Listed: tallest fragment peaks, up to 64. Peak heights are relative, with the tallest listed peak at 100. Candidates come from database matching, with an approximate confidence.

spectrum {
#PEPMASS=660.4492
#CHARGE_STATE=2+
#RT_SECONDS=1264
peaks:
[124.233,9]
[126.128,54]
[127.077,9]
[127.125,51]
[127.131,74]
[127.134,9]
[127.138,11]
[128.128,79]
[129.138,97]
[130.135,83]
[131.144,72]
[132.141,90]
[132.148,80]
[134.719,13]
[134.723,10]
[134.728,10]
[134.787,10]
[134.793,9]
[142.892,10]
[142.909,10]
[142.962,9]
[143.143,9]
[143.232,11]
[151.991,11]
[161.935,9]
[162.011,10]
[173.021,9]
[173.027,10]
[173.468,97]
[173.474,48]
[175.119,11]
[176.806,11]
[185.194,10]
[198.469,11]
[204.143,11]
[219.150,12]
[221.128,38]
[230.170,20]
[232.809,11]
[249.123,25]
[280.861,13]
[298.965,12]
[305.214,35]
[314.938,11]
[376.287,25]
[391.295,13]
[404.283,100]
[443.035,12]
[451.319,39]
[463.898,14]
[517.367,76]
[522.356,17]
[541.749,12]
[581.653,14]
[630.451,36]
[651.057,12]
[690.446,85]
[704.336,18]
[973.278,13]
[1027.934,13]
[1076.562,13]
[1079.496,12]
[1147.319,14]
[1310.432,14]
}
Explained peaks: y1+ (451.319); y2+ (522.356); y4+ (690.446); b1+ (404.283); b2+ (517.367); b3+ (630.451); a1+ (376.287); cleaved tag (305.214)
Suggested sequence: [iTRAQ8plex]-VILPAAK[iTRAQ8plex]
ID confidence: likely, 75%
Next best: [iTRAQ8plex]-VLLPAAK[iTRAQ8plex] (unlikely, 25%)
Mass alone cannot separate the I and L versions.
Neutral mass: 1318.884 Da

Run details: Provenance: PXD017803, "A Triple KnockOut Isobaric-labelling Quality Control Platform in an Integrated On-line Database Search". Sample organism: Saccharomyces cerevisiae. The digest was prepared with trypsin. Fragmentation = HCD.